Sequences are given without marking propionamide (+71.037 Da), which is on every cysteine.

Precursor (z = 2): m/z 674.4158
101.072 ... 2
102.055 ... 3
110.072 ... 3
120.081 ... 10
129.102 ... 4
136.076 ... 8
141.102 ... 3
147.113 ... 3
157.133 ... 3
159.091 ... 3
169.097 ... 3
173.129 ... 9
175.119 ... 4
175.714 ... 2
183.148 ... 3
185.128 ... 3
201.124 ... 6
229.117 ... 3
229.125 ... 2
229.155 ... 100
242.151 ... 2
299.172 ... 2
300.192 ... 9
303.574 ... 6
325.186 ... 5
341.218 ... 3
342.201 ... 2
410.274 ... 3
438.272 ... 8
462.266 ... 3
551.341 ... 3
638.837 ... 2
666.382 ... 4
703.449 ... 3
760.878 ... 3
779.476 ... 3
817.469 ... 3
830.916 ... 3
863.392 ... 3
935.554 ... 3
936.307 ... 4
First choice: LDLPINIVGLAPL [0.99]
Mods: none
Chemical formula: C64H110N14O17
Precursor mass error: -0.2 ppm
Intensity explained: 63%
Cleavages seen: 7 of 12
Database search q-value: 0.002
From protein: Cytosol aminopeptidase (LAP3, P00727)
Residues: 322-334
Taxon: Bos taurus
Termini: one end was not made by the enzyme
Residues the ladder does not order: L1-D2, P4-N6, V8-G9, P12-L13
Interpreted peaks:
229.155 y2
300.192 y3
229.117 b2
342.201 b3
666.382 b6
779.476 b7
935.554 b9
201.124 a2
141.102 internal AP-CO
157.133 internal LA-CO
169.097 internal AP
185.128 internal LA
242.151 internal GLA
325.186 internal PIN
341.218 internal INI
438.272 internal LPIN

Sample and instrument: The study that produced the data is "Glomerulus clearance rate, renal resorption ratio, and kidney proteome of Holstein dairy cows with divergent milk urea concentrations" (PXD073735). Source species: Bos taurus. Experimental condition: strain: German Holstein; material: kidney cortex and medulla; medium: total mixed ration, 15% crude protein. The protease here was trypsin. The experiment used Q Exactive HF as its mass spectrometer.